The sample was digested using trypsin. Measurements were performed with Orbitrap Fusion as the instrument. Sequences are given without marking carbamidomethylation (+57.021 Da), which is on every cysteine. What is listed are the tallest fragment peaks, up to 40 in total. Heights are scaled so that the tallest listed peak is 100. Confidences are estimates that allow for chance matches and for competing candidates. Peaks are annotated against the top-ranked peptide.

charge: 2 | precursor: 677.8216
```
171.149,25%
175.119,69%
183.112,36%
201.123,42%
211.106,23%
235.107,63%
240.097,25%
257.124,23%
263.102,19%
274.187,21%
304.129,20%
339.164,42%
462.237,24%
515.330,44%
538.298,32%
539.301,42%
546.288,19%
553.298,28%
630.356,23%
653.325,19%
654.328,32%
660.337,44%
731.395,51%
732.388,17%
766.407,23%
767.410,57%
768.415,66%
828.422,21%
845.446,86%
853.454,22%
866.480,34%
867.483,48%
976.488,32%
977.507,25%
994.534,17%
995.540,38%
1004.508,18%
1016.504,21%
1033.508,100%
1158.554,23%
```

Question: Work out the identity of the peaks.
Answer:
ion	m/z
y1 +R	175.119
y2 +V	274.187
y4 +QL	515.330
y5 +D	630.356
y7 +NT	845.446
y8 +M	976.488
y9 +G	1033.508
y7-NH3	828.422
b3-H2O	304.129

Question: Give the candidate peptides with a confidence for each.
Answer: SSFGMNTDQLVR (confidence 0.99)

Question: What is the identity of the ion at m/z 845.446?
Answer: The peak at m/z 845.446 is assigned to y7, which represents the last 7 residues (NTDQLVR), charge 1+.

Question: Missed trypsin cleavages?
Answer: None present.